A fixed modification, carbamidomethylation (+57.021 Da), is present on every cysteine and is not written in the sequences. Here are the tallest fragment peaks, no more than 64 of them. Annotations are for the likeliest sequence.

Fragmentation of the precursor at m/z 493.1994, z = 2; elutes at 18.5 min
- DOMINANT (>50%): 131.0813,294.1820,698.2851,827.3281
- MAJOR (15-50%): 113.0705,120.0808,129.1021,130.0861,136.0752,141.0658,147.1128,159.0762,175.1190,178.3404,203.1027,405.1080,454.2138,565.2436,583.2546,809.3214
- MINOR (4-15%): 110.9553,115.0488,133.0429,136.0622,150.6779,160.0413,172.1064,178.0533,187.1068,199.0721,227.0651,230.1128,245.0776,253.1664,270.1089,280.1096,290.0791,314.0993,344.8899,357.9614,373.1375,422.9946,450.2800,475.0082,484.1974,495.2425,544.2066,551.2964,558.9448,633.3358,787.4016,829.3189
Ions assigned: [(147.1128, "y1"), (294.1820, "y2"), (454.2138, "y3"), (583.2546, "y4"), (698.2851, "y5"), (827.3281, "y6"), (159.0762, "b2"), (129.1021, "y1-H2O"), (130.0861, "y1-NH3"), (565.2436, "y4-H2O"), (809.3214, "y6-H2O"), (141.0658, "b2-H2O"), (270.1089, "b3-H2O"), (131.0813, "a2"), (484.1974, "p-H2O++"), (227.0651, "internal ED-H2O"), (245.0776, "internal ED"), (290.0791, "internal EC"), (405.1080, "internal DEC"), (120.0808, "imm. F"), (133.0429, "imm. C(cam)")]
Candidate: GTEDECFK
Probability correct: 99%
Mods: only the fixed ones | Molecular formula: C40H60N10O17S | Monoisotopic mass: 984.3859 Da | Mass error: -1.6 ppm | Bond coverage: 6 of 7

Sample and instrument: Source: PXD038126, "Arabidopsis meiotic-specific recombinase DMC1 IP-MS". The sample material stems from Arabidopsis thaliana. Conditions of this sample: treatment: anti-FLAG immunoprecipitation. Cleavage enzyme: trypsin. Fragmentation by HCD; spectra measured on Orbitrap Fusion Lumos.